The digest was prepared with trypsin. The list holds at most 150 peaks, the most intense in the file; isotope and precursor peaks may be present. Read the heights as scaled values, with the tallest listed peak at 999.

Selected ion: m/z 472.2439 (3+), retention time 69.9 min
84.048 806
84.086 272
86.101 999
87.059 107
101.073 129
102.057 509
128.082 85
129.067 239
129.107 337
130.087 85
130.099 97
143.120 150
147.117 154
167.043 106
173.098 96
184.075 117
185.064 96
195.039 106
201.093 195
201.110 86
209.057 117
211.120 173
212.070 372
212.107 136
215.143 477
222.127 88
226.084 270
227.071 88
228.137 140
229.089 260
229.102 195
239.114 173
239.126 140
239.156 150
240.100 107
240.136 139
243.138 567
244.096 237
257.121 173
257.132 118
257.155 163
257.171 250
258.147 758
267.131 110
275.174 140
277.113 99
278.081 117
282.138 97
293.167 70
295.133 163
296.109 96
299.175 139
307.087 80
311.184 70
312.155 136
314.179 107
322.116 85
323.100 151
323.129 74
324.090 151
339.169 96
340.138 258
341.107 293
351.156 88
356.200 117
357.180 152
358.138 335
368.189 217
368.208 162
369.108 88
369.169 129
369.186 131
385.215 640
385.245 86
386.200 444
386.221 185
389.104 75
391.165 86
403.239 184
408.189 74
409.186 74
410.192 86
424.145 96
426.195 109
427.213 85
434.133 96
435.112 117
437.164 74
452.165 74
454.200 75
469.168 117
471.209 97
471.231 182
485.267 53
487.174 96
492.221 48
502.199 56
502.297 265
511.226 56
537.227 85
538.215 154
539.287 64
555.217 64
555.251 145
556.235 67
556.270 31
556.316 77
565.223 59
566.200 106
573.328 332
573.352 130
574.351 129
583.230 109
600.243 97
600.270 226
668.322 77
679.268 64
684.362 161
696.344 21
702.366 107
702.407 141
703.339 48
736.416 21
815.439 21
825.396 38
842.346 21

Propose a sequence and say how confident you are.
LENNELEAVQQK
Confidence: almost certain, 99%

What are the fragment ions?
258.15: y2-17, 243.14: b2, 102.06: immonium E, 215.14: a2, 386.20: y3-17, 573.33: y5, 502.30: y4, 600.27: b5, 403.24: y3, 684.36: y6-18, 357.18: b3, 275.17: y2, 583.23: b5-17, 702.37: y6, 339.17: b3-18, 130.09: y1-17, 556.32: y5-17, 454.20: b4-17, 485.27: y4-17

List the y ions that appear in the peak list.
y2, y3, y4, y5 and y6.